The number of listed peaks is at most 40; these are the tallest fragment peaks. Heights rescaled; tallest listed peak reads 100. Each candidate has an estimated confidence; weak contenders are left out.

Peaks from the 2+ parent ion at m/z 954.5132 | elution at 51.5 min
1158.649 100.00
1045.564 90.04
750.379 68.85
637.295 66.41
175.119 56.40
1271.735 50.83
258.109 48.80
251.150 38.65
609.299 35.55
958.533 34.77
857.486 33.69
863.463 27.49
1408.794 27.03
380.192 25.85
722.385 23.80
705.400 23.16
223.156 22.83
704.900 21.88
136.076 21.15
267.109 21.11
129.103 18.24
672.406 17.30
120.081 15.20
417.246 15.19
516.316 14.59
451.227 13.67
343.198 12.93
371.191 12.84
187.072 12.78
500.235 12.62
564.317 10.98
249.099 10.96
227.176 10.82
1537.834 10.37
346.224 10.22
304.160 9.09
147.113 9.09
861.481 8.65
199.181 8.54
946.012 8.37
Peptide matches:
  ADALEHLLSTGQGVVLER - 0.99
Modified residues: none | Precursor mass error: +0.3 ppm | Cleavages seen: 14 of 17 | Source protein: NADH dehydrogenase [ubiquinone] 1 alpha subcomplex subunit 10, mitochondrial (Ndufa10, Q99LC3) | Position in protein: 144-161 | Taxon: Mus musculus | Precursor neutral mass: 1907.012 Da | Residues the ladder does not order: A1-D2, G11-Q12, G13-V14
Fragment ions:
mz,ion
175.119,y1
304.160,y2
417.246,y3
516.316,y4
672.406,y6
857.486,y8
958.533,y9
1045.564,y10
1158.649,y11
1271.735,y12
1408.794,y13
704.900,y13 2+
1537.834,y14
861.481,y16 2+
187.072,b2
258.109,b3
371.191,b4
500.235,b5
637.295,b6
750.379,b7
863.463,b8
343.198,a4
609.299,a6
722.385,a7
199.181,int LL-CO
223.156,int HL-CO
227.176,int LL
249.099,int EH-H2O
251.150,int HL
267.109,int EH
380.192,int LEH
451.227,int ALEH
705.400,y13 2+ isotope

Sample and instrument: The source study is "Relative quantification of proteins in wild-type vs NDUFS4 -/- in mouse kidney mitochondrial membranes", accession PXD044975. Sample organism: Mus musculus. Conditions of this sample: material: kidney mitochondrial membranes; genotype: wild type; health: healthy; time: age 4-5 weeks. The digestion used trypsin. Spectra were acquired by HCD fragmentation; the instrument was Q Exactive HF.